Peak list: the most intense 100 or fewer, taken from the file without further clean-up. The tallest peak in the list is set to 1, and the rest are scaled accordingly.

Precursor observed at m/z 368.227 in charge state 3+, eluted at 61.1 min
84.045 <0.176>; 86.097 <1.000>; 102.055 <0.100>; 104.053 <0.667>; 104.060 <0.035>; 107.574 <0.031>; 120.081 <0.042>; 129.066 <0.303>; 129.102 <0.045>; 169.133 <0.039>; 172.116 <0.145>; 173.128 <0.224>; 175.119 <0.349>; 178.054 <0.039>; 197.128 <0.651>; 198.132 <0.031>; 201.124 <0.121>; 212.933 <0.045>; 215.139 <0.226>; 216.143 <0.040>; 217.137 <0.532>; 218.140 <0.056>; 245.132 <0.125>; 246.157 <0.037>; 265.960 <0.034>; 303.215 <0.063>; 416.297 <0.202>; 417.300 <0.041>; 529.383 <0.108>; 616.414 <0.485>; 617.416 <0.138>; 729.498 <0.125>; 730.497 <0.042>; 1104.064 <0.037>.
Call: EIMLSLLKR [very high]
Formula: C49H91N13O13S; Calculated mass: 1101.6580 Da; Explained intensity: 76%; Bond coverage: 6 of 8
What each peak is: [(175.12, "y1"), (303.22, "y2"), (416.30, "y3"), (529.38, "y4"), (616.41, "y5"), (729.50, "y6"), (102.06, "a1"), (215.14, "a2"), (173.13, "internal LS-CO"), (201.12, "internal LS"), (217.14, "internal IM-CO"), (245.13, "internal IM"), (84.05, "E-H2O immonium"), (86.10, "L/I immonium"), (104.05, "M immonium"), (216.14, "a2 isotope"), (218.14, "internal IM-CO isotope"), (417.30, "y3 isotope"), (617.42, "y5 isotope"), (730.50, "y6 isotope")]

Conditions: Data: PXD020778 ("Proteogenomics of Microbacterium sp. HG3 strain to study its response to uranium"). The sample was obtained from Microbacterium sp. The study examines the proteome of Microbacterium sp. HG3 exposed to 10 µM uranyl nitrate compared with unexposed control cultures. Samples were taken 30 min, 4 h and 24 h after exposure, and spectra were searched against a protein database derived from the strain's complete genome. Proteins were digested with trypsin. Data were collected on Q Exactive HF.